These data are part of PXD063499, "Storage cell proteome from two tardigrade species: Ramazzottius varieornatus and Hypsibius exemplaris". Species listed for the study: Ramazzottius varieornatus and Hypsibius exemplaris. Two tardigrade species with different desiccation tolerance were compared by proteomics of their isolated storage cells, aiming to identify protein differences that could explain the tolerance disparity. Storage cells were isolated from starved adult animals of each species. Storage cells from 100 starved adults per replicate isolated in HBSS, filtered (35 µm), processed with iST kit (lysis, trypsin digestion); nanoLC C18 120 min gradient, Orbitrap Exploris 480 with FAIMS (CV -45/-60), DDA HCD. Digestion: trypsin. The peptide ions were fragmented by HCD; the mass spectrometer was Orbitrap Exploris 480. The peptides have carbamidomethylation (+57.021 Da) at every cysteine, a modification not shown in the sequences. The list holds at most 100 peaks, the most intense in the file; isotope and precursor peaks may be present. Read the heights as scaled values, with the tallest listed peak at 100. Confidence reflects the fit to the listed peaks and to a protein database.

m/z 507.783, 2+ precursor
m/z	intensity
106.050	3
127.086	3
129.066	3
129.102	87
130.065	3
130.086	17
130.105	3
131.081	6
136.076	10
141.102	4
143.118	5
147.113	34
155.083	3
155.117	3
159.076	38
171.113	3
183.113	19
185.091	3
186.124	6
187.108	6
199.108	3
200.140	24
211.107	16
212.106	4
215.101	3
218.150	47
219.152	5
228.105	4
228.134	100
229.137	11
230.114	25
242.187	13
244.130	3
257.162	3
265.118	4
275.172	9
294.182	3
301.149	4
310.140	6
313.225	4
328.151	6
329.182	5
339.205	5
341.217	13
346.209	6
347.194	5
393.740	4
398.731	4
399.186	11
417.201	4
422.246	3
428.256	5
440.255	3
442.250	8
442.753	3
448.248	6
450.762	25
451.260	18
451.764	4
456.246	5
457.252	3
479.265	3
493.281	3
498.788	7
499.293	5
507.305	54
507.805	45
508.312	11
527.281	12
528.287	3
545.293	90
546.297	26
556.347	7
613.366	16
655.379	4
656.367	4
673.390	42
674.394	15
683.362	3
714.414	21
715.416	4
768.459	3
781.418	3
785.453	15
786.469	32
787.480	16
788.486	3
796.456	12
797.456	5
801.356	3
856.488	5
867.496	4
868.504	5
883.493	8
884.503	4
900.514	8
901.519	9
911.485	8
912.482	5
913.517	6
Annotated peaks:
218.15,y2
159.08,b2
230.11,b3
200.14,y2-H2O
714.41,y8
613.37,y7
785.45,y9
275.17,y3
556.35,y6
131.08,a2
913.52,y11
346.21,y4
856.49,y10
339.21,int. GPLA
329.18,y4-NH3
219.15,y2 M+1
212.11,b3-H2O
715.42,y8 M+1
301.15,b4
244.13,int. AAT
257.16,y3-H2O
Matches:
#1 TGAATGPLAGKA, probability 0.99
Chemical formula: C43H75N13O15 | Cleavages seen: 9 of 11 | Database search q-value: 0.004 | Cleavage: one end was not made by the enzyme